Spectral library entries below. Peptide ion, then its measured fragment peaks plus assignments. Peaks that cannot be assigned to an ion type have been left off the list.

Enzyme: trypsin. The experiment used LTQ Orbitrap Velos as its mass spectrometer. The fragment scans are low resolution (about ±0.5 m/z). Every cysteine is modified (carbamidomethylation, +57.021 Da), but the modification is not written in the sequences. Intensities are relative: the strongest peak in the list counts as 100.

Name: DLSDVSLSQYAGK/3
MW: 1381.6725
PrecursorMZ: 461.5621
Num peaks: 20
201.1 30 a2
229.1 28 b2
275.2 12 y3
288.2 11 a3
327.3 24 y6 2+
356.8 37 b7-H2O 2+
427.4 24 y8 2+
438.4 44 y4
439.5 18 y4 M+1
530.4 25 b5
555.0 13 b10 2+
566.4 25 y5
567.4 11 y5 M+1
577.9 100 y11 2+
590.5 36 b11 2+
617.4 24 b6
618.5 9 b6 M+1
653.4 58 y6
654.4 15 y6 M+1
730.4 13 b7
ID confidence: 99%

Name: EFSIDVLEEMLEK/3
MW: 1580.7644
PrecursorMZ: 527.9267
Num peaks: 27
259.1 10 b2-H2O or y2-NH3
276.2 20 y2
372.2 8 y3-NH3
389.3 31 y3
390.3 10 y3 M+1
402.8 35 b7 2+
446.4 46 y7 2+
458.4 14 b8-H2O 2+
459.2 26 b4-H2O
460.3 9 b4-H2O M+1
467.3 19 b8 2+
495.8 9 y8 2+
520.3 18 y4
553.5 43 y9 2+
610.0 10 y10 2+
649.3 52 y5
650.4 21 y5 M+1
653.6 40 y11 2+
673.3 41 b6-H2O
674.4 16 b6-H2O M+1
691.4 53 b6
692.3 22 b6 M+1
718.6 22 b12 2+ or y12-NH3 2+
778.4 100 y6
779.4 36 y6 M+1
804.4 11 b7
891.5 8 y7
ID confidence: 99%

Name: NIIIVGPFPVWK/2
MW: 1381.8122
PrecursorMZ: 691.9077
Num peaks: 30
333.3 8 y2
341.3 25 b3
454.3 30 b4
455.4 9 b4 M+1
529.4 12 y4
536.4 10 b5-NH3
553.5 41 b5
554.5 16 b5 M+1
578.6 16 y10 2+
593.5 14 b6-NH3
594.5 7 b6-NH3 M+1
610.5 25 b6
611.5 11 b6 M+1
635.0 42 y11 2+
676.5 12 y5
773.5 43 y6
774.5 24 y6 M+1
830.6 100 y7
831.6 60 y7 M+1
854.6 8 b8
929.6 41 y8
930.6 28 y8 M+1
951.8 30 b9
1042.7 27 y9
1043.7 18 y9 M+1
1050.7 13 b10
1051.7 8 b10 M+1
1155.7 17 y10
1156.7 12 y10 M+1
1236.8 7 b11
ID confidence: 99%

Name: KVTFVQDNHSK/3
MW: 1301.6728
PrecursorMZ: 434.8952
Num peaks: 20
129.1 10 y1-H2O
211.1 7 b2-NH3
234.2 13 y2
329.2 7 b3
414.4 12 y7 2+
459.3 18 b4-NH3
460.3 6 b4-NH3 M+1
476.2 30 b4
477.4 9 b4 M+1
485.3 10 y4
487.8 9 y8 2+
535.4 12 b9 2+
538.4 81 y9 2+
575.4 21 b5
576.3 9 b5 M+1
588.0 100 y10 2+
600.2 52 y5
601.3 15 y5 M+1
728.3 28 y6
729.4 7 y6 M+1
ID confidence: 99%

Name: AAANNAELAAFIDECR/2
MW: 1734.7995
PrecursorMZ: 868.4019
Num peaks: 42
335.1 9 y2
425.2 13 b5-NH3
442.2 8 b5
464.2 13 y3
495.3 11 b6-H2O
496.2 11 b6-NH3
579.2 66 y4
580.2 17 y4 M+1
625.2 16 b7-NH3
692.3 45 y5
693.3 14 y5 M+1
738.4 31 b8-NH3
739.3 8 b8-NH3 M+1
755.4 15 b8
797.5 10 y14 2+
809.3 33 b9-NH3
810.4 21 b9-NH3 M+1
826.3 29 b9
827.3 8 b9 M+1
839.4 100 y6
840.4 40 y6 M+1
880.4 20 b10-NH3
897.3 20 b10
898.4 7 b10 M+1
910.4 80 y7
911.4 37 y7 M+1
981.4 64 y8
982.5 32 y8 M+1
1027.5 10 b11-NH3
1044.5 17 b11
1045.4 14 b11 M+1
1094.5 41 y9
1095.6 36 y9 M+1
1140.5 10 b12-NH3
1141.6 9 b12-NH3 M+1
1157.6 26 b12
1158.6 12 b12 M+1
1223.5 30 y10
1224.5 16 y10 M+1
1272.6 9 b13
1294.6 41 y11
1295.6 22 y11 M+1
ID confidence: 99%